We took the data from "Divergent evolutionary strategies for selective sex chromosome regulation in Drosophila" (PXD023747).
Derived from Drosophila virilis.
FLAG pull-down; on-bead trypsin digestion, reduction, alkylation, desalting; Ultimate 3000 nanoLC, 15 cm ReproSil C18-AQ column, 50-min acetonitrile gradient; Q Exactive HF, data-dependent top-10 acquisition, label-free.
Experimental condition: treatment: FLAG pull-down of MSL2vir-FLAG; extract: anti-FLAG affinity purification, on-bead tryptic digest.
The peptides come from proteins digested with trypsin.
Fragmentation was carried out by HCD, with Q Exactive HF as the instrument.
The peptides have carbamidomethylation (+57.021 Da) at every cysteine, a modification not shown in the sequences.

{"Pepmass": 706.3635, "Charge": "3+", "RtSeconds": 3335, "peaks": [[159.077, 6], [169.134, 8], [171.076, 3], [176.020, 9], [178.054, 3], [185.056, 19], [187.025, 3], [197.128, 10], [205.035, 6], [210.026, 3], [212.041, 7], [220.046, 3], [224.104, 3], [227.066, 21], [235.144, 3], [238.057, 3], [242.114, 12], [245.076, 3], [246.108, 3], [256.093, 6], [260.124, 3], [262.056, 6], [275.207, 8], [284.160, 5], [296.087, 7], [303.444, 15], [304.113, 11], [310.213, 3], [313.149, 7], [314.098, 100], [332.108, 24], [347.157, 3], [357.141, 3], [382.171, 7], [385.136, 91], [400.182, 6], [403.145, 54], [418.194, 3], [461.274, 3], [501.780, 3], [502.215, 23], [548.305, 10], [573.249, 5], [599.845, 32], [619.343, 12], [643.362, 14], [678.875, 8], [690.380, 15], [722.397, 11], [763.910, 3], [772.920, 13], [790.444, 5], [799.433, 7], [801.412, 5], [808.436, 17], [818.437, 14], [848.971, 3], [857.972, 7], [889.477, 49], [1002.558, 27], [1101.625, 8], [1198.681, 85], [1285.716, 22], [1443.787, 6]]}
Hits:
1. [Acetyl]-SDSAVATSASPVIAQAASGEKK (prob. 99%)
Modified residues: acetylation on the N-terminus; Explained intensity: 86%; Bond coverage: 18 of 21; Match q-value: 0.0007; Order taken from the database: S1-D2, G19-E20
Peak labels:
b3-18 314.10
b4-18 385.14
y12 1198.68
b4 403.15
y9 889.48
y12^2+ 599.85
y10 1002.56
b3 332.11
b5 502.22
y13 1285.72
b2-18 227.07
y17^2+ 808.44
y7 690.38
y13^2+ 643.36
y8 818.44
y16^2+ 772.92
int ATS-18 242.11
y6 619.34
y15^2+ 722.40
a3 304.11
int PV 197.13
y5 548.31
y14^2+ 678.88
y2 275.21
int PV-28 169.13
y11 1101.63
y17-18^2+ 799.43
y18^2+ 857.97
int SA 159.08
y15 1443.79
b6 573.25
y8-17 801.41
int SPV 284.16
b2 245.08
int PVI 310.21
int TSAS 347.16
int SAS 246.11
y10^2+ 501.78
y4 461.27
int ATS 260.12
y18-18^2+ 848.97
y16-18^2+ 763.91